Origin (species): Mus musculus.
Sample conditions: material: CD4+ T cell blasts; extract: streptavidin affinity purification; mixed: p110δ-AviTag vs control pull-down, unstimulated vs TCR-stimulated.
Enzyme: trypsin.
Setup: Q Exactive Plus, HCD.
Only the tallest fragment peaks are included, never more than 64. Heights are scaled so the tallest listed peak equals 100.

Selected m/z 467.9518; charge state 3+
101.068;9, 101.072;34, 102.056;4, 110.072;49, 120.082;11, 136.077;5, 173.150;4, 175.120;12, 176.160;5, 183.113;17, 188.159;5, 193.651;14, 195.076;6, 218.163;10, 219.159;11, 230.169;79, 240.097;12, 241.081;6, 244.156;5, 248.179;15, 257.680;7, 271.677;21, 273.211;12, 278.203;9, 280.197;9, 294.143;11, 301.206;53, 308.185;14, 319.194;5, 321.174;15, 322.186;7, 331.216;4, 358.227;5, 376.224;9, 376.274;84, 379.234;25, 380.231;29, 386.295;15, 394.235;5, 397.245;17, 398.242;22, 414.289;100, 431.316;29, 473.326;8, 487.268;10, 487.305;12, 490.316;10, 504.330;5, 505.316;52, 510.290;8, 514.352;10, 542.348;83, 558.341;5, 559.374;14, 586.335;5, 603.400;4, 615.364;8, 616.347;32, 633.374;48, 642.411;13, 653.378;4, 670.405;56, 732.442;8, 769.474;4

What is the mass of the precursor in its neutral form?
It is 1400.834 Da, since (m/z − 1.00728) × 3 gives that value.

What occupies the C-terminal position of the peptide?
Lysine (K).

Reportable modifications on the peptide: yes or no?
Yes: a TMT 6/10/11-plex tag on the N-terminus and a TMT 6/10/11-plex tag on K8.

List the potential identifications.
1) [TMT6plex]-AIQQVQEK[TMT6plex]	99%

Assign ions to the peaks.
376.27 -> y1 | 505.32 -> y2 | 633.37 -> y3 | 732.44 -> y4 | 301.21 -> b1 | 414.29 -> b2 | 542.35 -> b3 | 670.41 -> b4 | 769.47 -> b5 | 487.31 -> y2-H2O | 244.16 -> y2-H2O++ | 615.36 -> y3-H2O | 616.35 -> y3-NH3 | 308.19 -> y3-H2O++ | 653.38 -> b4-NH3 | 273.21 -> a1 | 386.30 -> a2 | 514.35 -> a3 | 642.41 -> a4 | 230.17 -> whole tag